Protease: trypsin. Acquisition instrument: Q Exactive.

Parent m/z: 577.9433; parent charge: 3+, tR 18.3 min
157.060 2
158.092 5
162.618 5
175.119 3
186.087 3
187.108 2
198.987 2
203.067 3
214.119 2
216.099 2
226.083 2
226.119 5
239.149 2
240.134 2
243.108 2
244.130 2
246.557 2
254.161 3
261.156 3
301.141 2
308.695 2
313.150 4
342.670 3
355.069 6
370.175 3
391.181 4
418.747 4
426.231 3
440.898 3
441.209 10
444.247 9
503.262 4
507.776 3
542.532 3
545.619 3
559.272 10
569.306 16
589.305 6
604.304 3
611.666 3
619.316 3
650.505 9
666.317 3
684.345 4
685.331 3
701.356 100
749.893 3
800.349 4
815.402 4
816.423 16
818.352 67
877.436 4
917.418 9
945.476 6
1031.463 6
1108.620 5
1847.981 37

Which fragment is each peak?
261.16 → y2 +KN
503.26 → y4 +NQ
604.30 → y5 +T
701.36 → y6 +P
815.40 → y7 +N
203.07 → b2 +SD
444.25 → b4 +KI
559.27 → b5 +D
818.35 → b8 +SGD
917.42 → b9 +V
1031.46 → b10 +N
244.13 → y2-NH3
342.67 → y6-NH3^2
313.15 → b3-H2O
426.23 → b4-H2O
800.35 → b8-H2O
214.12 → internal VN
216.10 → internal TN
243.11 → internal NQ
441.21 → internal PTNQ
569.31 → internal PTNQK

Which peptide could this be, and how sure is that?
SDKIDSGDVNPTNQKN
Probability: 99%

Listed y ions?
y2, y4, y5, y6 and y7.

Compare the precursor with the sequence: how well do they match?
m/z calculated: 577.9430. Resulting error: +0.5 ppm.